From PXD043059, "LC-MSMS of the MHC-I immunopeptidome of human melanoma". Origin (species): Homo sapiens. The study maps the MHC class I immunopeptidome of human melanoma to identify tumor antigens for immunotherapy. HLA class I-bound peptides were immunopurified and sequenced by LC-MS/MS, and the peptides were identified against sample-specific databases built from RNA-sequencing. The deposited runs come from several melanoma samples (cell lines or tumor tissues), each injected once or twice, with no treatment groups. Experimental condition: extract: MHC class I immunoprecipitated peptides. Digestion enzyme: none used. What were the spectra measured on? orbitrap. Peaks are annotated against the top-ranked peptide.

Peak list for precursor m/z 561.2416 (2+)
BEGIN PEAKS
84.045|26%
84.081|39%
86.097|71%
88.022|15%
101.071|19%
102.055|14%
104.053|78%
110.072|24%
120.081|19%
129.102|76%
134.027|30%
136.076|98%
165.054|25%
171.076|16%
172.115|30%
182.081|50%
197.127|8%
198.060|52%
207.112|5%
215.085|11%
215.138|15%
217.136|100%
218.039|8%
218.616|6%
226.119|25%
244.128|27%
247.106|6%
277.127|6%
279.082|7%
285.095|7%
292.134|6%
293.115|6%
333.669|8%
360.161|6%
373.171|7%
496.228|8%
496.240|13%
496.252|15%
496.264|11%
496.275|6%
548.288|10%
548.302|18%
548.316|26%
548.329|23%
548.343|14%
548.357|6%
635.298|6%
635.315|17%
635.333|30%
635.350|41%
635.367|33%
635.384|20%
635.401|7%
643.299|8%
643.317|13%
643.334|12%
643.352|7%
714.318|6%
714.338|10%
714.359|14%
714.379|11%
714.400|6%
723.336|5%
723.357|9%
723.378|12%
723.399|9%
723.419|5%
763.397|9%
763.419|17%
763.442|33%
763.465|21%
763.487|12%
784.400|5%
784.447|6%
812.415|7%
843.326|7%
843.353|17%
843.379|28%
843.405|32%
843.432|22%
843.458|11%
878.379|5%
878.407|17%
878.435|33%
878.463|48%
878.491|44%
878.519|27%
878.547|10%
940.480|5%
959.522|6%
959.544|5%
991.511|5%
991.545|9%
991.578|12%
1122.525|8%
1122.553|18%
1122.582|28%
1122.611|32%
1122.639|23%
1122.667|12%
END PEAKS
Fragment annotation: 182.081 y1 +Y, 496.252 y4 +ASR, 643.317 y5 +F, 714.359 y6 +A, 843.405 y7 +E, 279.082 b2 +M(+15.99)M, 215.085 b2-CH4SO, 84.045 E-H2O immonium, 102.055 E immonium, 104.053 M immonium, 120.081 F immonium, 136.076 Y immonium
Proposed sequence: M(+15.99)MEAFASRY [favoured, 70%] / MM(+15.99)EAFASRY [outside chance, 30%]
The doubt is over which residue is modified.
Organism: Homo sapiens
Likely co-fragmented peptide: MLDKSPIRY (2+, m/z 561.80): 360.161 b3, 548.316 y4, 635.350 y5, 763.442 y6